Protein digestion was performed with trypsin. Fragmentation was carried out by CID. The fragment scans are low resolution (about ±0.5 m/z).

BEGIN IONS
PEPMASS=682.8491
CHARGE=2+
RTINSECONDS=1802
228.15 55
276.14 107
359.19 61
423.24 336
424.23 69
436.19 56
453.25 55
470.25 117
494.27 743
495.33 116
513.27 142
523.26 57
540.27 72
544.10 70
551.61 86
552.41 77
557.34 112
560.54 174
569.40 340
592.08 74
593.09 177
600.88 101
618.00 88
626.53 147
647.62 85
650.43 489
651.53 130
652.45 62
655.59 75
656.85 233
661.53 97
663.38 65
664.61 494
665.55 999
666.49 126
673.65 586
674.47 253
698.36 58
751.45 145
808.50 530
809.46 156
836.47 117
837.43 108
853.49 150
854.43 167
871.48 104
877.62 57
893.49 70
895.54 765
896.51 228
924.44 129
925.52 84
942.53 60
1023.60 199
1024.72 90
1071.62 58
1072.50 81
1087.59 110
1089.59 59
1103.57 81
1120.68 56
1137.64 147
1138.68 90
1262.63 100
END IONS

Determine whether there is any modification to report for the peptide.
No, none to report.

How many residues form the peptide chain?
Length: 13 residues.

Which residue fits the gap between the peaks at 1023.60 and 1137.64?
The separation is 114.04, consistent with asparagine (N) at residue mass 114.04.

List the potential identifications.
LNNQSGTGVAFTR
Conf.: very strong, 99%
Alternative assignments: none

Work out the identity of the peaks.
276.14  y2+
423.24  y3+
494.27  y4+
650.43  y6+
751.45  y7+
808.50  y8+
895.54  y9+
1023.60  y10+
1137.64  y11+
569.40  y11++
626.53  y12++
228.15  b2+
470.25  b4+
557.34  b5+
871.48  b9+
942.53  b10+
1089.59  b11+
877.62  y9-H2O+
1120.68  y11-NH3+
560.54  y11-H2O++
453.25  b4-NH3+
540.27  b5-NH3+
698.36  b7-NH3+
853.49  b9-H2O+
854.43  b9-NH3+
924.44  b10-H2O+
1071.62  b11-H2O+
1072.50  b11-NH3+
673.65  parent-H2O++
424.23  y3+ isotope
495.33  y4+ isotope
651.53  y6+ isotope
809.46  y8+ isotope
896.51  y9+ isotope
1024.72  y10+ isotope
1138.68  y11+ isotope

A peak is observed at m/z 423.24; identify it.
The identity of the m/z 423.24 peak is y3+: the last 3 residues (FTR), charge 1+.

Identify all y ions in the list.
y2, y3, y4, y6, y7, y8, y9, y10, y11 and y12.

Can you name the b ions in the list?
b2, b4, b5, b9, b10 and b11.